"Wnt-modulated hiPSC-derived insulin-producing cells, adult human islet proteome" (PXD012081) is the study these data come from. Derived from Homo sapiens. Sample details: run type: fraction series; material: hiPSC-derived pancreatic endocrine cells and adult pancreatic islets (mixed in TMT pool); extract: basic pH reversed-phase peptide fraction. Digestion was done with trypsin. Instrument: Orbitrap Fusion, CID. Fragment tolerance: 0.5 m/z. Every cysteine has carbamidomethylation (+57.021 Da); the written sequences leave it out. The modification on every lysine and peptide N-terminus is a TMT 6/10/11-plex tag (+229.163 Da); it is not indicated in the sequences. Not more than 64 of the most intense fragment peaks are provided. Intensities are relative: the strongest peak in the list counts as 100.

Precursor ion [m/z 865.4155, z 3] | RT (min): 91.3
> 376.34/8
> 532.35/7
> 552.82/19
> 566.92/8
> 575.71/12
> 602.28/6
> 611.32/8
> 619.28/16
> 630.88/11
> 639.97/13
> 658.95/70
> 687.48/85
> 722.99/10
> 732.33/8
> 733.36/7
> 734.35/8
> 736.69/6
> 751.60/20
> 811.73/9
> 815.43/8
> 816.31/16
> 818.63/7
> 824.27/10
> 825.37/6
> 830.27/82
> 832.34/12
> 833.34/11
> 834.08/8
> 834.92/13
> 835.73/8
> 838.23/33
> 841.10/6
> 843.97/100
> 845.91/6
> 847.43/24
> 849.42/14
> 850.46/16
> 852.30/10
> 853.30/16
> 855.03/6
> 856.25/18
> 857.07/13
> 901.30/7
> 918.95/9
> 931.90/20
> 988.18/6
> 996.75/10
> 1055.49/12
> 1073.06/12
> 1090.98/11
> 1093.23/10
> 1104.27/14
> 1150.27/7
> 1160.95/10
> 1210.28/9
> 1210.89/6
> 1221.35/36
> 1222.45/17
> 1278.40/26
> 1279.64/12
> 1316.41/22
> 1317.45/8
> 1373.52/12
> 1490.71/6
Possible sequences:
1. AFAGTGTEEGAGPDPQM(+15.99)LSEEVR (confident)
Molecular formula: C106[13C]4H173N28[15N]O41S | Bonds covered: 11 of 22 | Protein match: Apolipoprotein A-V (APOA5, Q6Q788) | Observed mass: 2593.225 Da
What each peak is: y5 = 619.28, y6 = 732.33, y9 = 1104.27, y9++ = 552.82, y11 = 1316.41, y11++ = 658.95, y12 = 1373.52, y12++ = 687.48, y13++ = 722.99, y14++ = 751.60, y15++ = 816.31, b6 = 734.35, b9 = 1093.23, b10 = 1150.27, b11 = 1221.35, b11++ = 611.32, b12 = 1278.40, b12++ = 639.97, b14 = 1490.71, b17++ = 931.90, b18++ = 988.18, b21++ = 1160.95, b22++ = 1210.28, b12-H2O++ = 630.88, b14-H2O++ = 736.69, b16-H2O++ = 849.42, b11 isotope = 1222.45, y11 isotope = 1317.45